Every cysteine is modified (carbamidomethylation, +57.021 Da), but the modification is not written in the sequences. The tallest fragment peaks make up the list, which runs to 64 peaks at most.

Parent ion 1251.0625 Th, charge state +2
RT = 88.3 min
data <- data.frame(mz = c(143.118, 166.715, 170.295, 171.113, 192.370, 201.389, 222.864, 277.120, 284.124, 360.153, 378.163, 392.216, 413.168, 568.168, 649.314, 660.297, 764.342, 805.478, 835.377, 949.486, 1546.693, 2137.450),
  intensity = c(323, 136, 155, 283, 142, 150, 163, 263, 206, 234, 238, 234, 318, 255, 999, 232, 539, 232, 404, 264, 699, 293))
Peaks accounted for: y7 = 649.31 | y15 = 1546.69 | y8 = 764.34 | y9 = 835.38 | a2 = 143.12 | internal PEGE = 413.17 | b2 = 171.11 | internal EF = 277.12 | internal EFT = 378.16 | internal EFT-H2O = 360.15 | y4 = 392.22 | internal PEG = 284.12
Best match: GLEFTEFMPEGEWLADGAESGTK 90%
Modifications: none; Elemental formula: C111H161N25O39S; Calculated mass: 2500.1104 Da; Error: +0.0 ppm; Explained intensity: 70%; Bonds covered: 6 of 22; From protein: Uncharacterized protein (MMYC01_200745, A0A175WGG9); Residues: 104-126; Protein's organism: Madurella mycetomatis; Order taken from the database: G1-L2, E3-M8, P9-L14, G17-E19, S20-K23

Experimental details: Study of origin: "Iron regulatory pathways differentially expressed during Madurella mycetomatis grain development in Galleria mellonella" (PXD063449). The biological source of the sample is Madurella mycetomatis. Sample conditions: strain: MM55; material: mycelia; treatment: iron limitation; time: 7 days; medium: iron-deplete yeast nitrogen base with glucose and glutamine, pH 6.5; extract: SDS lysate, FASP tryptic digest. The enzyme used for digestion was trypsin. Data were collected with HCD fragmentation on Q Exactive.